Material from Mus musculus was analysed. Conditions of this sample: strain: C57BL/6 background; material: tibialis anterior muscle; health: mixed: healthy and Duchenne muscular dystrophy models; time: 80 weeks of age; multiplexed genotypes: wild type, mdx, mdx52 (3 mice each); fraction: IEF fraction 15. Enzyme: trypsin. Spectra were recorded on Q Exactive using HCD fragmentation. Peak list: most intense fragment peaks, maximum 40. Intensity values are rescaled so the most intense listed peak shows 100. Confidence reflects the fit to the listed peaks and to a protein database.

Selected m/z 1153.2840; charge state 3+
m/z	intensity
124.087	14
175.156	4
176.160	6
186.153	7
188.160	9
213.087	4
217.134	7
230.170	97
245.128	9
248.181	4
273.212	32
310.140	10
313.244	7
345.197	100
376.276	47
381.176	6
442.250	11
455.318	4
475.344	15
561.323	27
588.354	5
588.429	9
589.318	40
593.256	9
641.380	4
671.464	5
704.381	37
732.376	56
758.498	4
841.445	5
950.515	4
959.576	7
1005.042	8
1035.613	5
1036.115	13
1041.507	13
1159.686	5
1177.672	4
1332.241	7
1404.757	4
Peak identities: 376.28 [y1 +K(+229.16)], 475.34 [y2 +V], 588.43 [y3 +L], 345.20 [b1 +(+229.16)-D], 442.25 [b2 +P], 589.32 [b3 +F], 732.38 [b4 +E(+14.02)], 1041.51 [b7 +PPD], 841.45 [b11 2+], 671.46 [y4-CH4SO], 758.50 [y5-CH4SO], 959.58 [y7-CH4SO], 1159.69 [y9-CH4SO], 561.32 [a3], 704.38 [a4], 213.09 [int. PD], 217.13 [int. PF-CO], 245.13 [int. PF], 310.14 [int. PPD], 381.18 [int. PPDA], 455.32 [int. K(+229.16)P], 593.26 [int. PPDAPD], 641.38 [int. APDK(+229.16)], 230.17 [intact tag]
Best hit: (+229.16)-DPFE(+14.02)PPDAPDK(+229.16)PIVEDVTSNSM(+15.99)LVK(+229.16) (speculative, 35%)
Observed mass: 3456.830 Da